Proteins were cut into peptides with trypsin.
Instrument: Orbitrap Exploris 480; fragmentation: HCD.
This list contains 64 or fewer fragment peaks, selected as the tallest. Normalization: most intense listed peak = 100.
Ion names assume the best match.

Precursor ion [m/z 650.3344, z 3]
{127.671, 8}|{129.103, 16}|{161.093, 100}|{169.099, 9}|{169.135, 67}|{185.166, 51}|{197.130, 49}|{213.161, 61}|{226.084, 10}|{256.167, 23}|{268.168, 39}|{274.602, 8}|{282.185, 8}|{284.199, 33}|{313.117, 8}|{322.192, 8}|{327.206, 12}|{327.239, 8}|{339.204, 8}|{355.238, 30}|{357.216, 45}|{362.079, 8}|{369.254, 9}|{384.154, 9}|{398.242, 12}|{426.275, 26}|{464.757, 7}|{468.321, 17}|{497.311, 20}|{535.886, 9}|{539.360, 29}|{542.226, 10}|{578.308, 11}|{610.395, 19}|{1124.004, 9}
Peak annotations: 161.09 (y2), 357.22 (y4), 213.16 (b2), 284.20 (b3), 355.24 (b4), 468.32 (b5), 539.36 (b6), 610.40 (b7), 339.20 (y4-H2O), 185.17 (a2), 327.24 (a4), 169.10 (internal-AP), 169.14 (internal-PV-CO), 197.13 (internal-PV), 256.17 (internal-LAA), 268.17 (internal-APV), 327.21 (internal-AALA), 369.25 (internal-LAAL)
First choice: VLAALAASSGSSSASSSSAPVAA
Confidence: highly likely
Formula: C80H137N23O33 | Intensity explained: 77% | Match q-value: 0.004 | Order not fixed by the main ion series: V1-L2, S8-A19, P20-V21